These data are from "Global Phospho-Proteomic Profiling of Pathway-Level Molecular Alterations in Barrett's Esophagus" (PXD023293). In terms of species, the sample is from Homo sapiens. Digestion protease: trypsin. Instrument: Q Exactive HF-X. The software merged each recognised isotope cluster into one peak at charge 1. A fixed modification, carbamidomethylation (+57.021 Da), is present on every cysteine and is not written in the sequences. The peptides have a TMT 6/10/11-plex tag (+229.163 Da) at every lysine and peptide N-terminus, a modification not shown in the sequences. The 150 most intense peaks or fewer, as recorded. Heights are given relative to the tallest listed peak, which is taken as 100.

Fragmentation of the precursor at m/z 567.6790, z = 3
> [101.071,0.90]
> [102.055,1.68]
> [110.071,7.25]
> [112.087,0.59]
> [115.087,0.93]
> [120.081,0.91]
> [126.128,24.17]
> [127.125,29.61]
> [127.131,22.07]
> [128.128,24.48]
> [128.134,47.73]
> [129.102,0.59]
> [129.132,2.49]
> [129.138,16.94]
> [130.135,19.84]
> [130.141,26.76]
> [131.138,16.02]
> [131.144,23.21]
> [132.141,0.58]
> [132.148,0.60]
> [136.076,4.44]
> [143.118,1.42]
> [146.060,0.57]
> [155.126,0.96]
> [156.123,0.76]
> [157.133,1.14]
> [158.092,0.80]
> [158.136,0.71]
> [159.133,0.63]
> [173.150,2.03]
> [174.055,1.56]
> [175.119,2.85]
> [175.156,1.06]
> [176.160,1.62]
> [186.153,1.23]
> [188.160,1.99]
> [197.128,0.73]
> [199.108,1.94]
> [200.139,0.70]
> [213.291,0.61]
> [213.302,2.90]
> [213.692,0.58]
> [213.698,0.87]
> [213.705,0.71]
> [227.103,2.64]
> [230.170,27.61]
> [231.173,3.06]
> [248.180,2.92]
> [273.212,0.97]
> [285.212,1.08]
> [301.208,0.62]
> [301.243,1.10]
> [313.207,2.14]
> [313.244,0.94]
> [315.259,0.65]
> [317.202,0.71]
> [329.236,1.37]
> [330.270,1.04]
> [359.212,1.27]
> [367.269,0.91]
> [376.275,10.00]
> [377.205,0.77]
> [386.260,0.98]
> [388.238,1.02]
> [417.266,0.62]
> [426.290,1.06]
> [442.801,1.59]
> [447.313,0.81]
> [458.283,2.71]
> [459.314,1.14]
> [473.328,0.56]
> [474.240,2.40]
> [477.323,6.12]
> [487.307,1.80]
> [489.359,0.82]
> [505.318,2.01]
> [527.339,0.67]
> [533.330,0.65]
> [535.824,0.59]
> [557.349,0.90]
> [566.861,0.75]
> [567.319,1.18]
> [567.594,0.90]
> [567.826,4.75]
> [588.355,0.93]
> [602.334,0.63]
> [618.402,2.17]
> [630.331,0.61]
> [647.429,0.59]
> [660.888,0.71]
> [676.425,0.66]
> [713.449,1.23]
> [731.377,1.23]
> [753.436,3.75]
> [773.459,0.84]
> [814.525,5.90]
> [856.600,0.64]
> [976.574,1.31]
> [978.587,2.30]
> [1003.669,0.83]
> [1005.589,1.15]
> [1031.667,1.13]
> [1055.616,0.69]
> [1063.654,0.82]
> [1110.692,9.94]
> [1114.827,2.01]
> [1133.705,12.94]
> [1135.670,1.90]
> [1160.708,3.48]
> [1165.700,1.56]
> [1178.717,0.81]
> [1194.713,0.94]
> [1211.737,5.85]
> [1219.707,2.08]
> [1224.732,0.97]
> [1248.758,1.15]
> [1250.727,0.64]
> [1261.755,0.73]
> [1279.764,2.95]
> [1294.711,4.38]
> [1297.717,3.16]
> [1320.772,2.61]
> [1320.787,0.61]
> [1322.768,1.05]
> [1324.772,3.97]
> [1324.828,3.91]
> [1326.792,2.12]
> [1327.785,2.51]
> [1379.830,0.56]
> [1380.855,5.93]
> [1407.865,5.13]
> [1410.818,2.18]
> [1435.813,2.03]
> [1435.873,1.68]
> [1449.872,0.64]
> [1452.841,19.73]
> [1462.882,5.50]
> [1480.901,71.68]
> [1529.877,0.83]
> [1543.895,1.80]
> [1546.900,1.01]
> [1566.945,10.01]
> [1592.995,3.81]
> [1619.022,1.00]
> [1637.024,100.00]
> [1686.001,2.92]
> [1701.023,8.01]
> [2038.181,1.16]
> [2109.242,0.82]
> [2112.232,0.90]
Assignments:
m/z 102.06: imm. E
m/z 120.08: imm. F
m/z 126.13: tag reporter
m/z 127.13: tag reporter
m/z 127.13: tag reporter
m/z 128.13: tag reporter
m/z 128.13: tag reporter
m/z 129.13: tag reporter
m/z 129.14: tag reporter
m/z 130.14: tag reporter
m/z 130.14: tag reporter
m/z 131.14: tag reporter
m/z 131.14: tag reporter
m/z 132.14: tag reporter iso1
m/z 132.15: tag reporter iso1
m/z 230.17: cleaved tag
m/z 231.17: cleaved tag iso1
m/z 376.28: y1
m/z 377.21: b1
m/z 426.29: b2-CH4SO
m/z 459.31: y2-H2O
m/z 477.32: y2
m/z 527.34: b3-CH4SO
m/z 588.36: y3-H2O
m/z 753.44: y4
m/z 1031.67: b5-CH4SO
m/z 1110.69: y5
m/z 1160.71: b6-CH4SO
m/z 1194.71: y6-NH3
m/z 1211.74: y6
m/z 1261.76: b7-CH4SO
m/z 1324.83: y7
m/z 1701.02: prec
Peptide call: M[+15.9949]LTKFETK, 90%
Elemental formula: C69[13C]12H136N13[15N]3O20S
Theoretical neutral mass: 1700.0151 Da
Error: +0.0 ppm
Cleavages seen: 6 of 7
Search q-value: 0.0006
Species: Homo sapiens
Residues the ladder does not order: F5-E6